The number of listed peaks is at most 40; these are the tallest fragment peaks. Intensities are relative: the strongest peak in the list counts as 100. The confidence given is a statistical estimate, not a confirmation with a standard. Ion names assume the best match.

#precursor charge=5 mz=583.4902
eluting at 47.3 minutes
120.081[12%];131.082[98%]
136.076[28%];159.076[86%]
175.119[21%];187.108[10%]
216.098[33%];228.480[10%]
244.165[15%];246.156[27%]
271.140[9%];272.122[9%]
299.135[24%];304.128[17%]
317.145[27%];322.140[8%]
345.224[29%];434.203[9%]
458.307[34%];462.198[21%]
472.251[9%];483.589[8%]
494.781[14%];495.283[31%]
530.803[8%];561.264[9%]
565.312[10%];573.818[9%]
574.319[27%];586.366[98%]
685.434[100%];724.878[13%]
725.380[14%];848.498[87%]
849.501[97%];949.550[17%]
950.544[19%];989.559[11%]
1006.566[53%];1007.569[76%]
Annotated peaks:
ion	m/z
y1+	175.119
y8++	472.251
b2+	216.098
imm(F)	120.081
Peptide candidates:
#1 NTSRQESFEAEKDHITPSLLHNGFR (confidence 0.60)
Observed mass: 2912.415 Da

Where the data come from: Sample origin: Homo sapiens. Sample details: strain: HEK-293T; material: nuclear extract; extract: mNeonGreen-Trap immunoprecipitation. The digestion used trypsin. Instrument: Orbitrap Exploris 480; fragmentation: HCD.